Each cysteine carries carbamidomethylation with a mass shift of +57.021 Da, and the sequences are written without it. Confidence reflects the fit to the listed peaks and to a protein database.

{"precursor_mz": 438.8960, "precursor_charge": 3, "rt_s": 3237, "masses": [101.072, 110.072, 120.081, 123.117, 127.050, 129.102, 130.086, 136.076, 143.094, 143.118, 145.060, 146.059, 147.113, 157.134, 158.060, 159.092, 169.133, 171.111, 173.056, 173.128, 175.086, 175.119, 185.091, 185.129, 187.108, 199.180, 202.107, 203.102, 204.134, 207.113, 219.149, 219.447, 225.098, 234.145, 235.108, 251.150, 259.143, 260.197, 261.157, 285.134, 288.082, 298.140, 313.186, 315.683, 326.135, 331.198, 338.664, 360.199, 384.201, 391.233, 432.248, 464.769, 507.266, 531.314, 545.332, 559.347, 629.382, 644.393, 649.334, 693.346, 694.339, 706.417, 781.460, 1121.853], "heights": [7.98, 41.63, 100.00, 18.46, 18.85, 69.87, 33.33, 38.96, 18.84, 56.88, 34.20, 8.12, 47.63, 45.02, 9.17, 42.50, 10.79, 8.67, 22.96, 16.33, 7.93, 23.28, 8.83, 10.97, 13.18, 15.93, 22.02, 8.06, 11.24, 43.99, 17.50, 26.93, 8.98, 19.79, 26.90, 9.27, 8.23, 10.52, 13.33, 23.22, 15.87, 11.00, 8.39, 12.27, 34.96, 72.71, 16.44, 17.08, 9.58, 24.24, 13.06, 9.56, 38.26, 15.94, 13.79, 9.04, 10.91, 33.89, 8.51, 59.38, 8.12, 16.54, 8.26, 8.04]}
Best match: DGDVFHLTVPSK, probability 99%
PTMs: none
Precursor mass error: +3.5 ppm
Bond coverage: 9 of 11
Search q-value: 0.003
Protein match: Versican core protein (VCAN, P13611)
Termini: one end was not made by the enzyme
Stretches of unproven order: D1-G2, T8-V9
Peak labels:
immonium H: 110.07
immonium F: 120.08
y1-H2O: 129.10
y1-NH3: 130.09
a2: 145.06
y1: 147.11
b2: 173.06
y2: 234.15
b3: 288.08
y3-H2O: 313.19
y3: 331.20
internal VFH: 384.20
y7++: 391.23
y8++: 464.77
y5: 531.31
y6: 644.39
y7: 781.46

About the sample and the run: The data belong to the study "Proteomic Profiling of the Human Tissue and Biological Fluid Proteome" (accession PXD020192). Material from Homo sapiens was analysed. Experimental condition: material: medulla oblongata; clinical group: normal. The protease used was trypsin. The measurements used Q Exactive HF as the mass spectrometer and HCD for fragmentation.